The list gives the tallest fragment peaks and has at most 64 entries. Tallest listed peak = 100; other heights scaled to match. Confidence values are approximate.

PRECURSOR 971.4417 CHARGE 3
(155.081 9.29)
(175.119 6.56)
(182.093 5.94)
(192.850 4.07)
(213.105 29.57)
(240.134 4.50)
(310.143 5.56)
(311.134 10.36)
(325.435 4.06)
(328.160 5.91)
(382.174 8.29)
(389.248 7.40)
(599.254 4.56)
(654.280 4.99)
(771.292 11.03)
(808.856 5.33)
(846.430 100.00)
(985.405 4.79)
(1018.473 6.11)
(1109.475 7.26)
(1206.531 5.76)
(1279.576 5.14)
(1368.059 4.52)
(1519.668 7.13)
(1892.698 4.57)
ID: QAQAMLSSHGDLGPPDTGMGDPASSDLTR
Probability correct: 90%
Other contenders: n/a
Elemental formula: C118H190N36O46S2 | Calculated monoisotopic mass: 2911.3076 Da | Explained intensity: 72% | Protein match: Transcriptional-regulating factor 1 (TRERF1, Q96PN7) | Organism: Homo sapiens | Residues the ladder does not order: Q1-Q3, A4-G13, P15-T17, G18-M19, G20-D21, P22-D26, L27-T28
Peak annotations: 175.119 -> y1, 389.248 -> y3, 846.430 -> y8, 1018.473 -> y10, 1206.531 -> y12, 1519.668 -> y15, 808.856 -> y16²⁺, 328.160 -> b3, 182.093 -> b2-H2O, 310.143 -> b3-H2O, 311.134 -> b3-NH3, 382.174 -> b4-NH3, 1109.475 -> b11-NH3, 1279.576 -> b13-NH3, 155.081 -> internal-GP

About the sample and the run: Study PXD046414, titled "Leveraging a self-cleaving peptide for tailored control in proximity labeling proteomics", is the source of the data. The sample derives from Homo sapiens. Sample details: material: cells; extract: streptavidin pull-down of biotinylated proteins. Enzyme: trypsin. Instrument for these spectra: Q Exactive HF. The software merged each recognised isotope cluster into one peak at charge 1.